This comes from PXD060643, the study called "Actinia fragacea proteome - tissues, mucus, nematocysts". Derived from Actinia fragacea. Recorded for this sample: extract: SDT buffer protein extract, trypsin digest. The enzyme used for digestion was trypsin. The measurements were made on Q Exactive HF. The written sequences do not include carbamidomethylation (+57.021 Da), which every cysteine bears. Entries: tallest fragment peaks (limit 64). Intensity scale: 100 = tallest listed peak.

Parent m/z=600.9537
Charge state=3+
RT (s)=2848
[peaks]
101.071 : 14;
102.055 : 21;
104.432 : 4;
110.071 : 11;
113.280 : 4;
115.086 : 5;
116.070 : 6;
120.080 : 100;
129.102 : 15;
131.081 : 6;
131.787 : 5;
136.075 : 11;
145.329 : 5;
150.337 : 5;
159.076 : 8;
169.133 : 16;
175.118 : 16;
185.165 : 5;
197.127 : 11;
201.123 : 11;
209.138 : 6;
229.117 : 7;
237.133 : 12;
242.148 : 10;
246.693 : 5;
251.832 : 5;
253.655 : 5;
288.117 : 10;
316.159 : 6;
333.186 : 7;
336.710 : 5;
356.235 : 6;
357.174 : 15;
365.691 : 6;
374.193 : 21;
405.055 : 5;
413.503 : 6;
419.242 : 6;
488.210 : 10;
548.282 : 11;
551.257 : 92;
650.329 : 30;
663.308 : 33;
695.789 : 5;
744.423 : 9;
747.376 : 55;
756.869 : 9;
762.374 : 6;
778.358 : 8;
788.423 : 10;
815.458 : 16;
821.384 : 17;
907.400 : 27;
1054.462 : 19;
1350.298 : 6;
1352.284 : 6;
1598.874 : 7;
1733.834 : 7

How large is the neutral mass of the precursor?
1799.839 Da, i.e. (m/z − 1.00728) × 3.

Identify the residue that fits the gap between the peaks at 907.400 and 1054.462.
The residue mass of phenylalanine (F) is 147.068, which matches the gap of 147.062.

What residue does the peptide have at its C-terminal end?
Arginine (R)

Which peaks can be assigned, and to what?
  175.118 y1
  333.186 y3
  551.257 y5
  650.329 y6
  747.376 y7
  374.193 y7²⁺
  778.358 b6
  907.400 b7
  1054.462 b8
  316.159 y3-NH3
  131.081 int(TG-CO)
  159.076 int(TG)
  169.133 int(PV-CO)
  197.127 int(PV)
  201.123 int(LD-CO)
  229.117 int(LD)
  102.055 immonium E
  120.080 immonium F
  136.075 immonium Y

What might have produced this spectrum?
KYLDEEEFPVSMTGR
Conf.: 99%

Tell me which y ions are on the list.
y1, y3, y5, y6 and y7.

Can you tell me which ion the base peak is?
m/z 120.080, ion immonium F, the immonium ion of phenylalanine.

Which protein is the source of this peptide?
Uncharacterized protein LOC116287130 isoform X1 (LOC116287130, A0A6P8HAV6, Actinia tenebrosa), residues 821 to 835.